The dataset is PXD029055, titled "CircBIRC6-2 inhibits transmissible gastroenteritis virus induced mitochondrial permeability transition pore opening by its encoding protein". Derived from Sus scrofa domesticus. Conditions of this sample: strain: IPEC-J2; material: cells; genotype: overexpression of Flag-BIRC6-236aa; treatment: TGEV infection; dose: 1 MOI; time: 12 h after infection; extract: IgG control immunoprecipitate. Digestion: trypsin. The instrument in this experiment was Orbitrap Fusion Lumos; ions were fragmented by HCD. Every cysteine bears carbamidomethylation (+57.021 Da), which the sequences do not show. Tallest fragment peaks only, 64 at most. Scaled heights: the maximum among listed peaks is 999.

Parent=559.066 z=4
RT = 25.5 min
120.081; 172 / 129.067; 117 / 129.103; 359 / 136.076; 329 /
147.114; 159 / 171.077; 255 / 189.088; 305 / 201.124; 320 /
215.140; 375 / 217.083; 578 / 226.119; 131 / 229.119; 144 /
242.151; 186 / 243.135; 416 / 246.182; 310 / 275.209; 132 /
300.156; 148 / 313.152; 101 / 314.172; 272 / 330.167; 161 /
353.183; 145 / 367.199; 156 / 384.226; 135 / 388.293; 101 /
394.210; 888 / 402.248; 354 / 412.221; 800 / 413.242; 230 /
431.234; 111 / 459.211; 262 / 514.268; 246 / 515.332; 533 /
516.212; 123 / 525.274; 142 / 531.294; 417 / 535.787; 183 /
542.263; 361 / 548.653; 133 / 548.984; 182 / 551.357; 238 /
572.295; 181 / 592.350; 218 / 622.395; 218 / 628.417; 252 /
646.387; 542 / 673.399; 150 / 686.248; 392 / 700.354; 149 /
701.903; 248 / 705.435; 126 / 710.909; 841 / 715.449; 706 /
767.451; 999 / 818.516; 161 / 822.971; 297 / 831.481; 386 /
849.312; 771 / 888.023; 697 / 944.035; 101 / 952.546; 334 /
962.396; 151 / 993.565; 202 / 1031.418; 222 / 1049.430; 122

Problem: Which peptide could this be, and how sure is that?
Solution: TDLELQIEGLKEELAYLKK (confidence 0.99)

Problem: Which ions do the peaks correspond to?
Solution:
y(13)++	767.451
y(12)++	710.909
y(15)++	888.023
b(2)+	217.083
y(11)++	646.387
int(LE)	243.135
y(14)++	831.481
int(LE-CO)	215.140
y(1)-H2O+	129.103
y(16)++	952.546
immonium Y	136.076
int(DL-CO)	201.124
a(2)+	189.088
y(14)-NH3++	822.971
int(ELA)	314.172
b(4)+	459.211
y(12)-H2O++	701.903
y(4)+	551.357
int(IEGL)	413.242
y(15)+++	592.350
y(5)+	622.395
y(8)+	993.565
int(LQ)	242.151
b(5)+	572.295
b(3)+	330.167
y(1)+	147.114
b(6)+	700.354
int(IEG)	300.156
int(DL)	229.119
y(2)+	275.209
y(16)-NH3++	944.035
y(3)+	388.293

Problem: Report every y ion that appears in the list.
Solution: y1, y2, y3, y4, y5, y8, y11, y12, y13, y14, y15 and y16.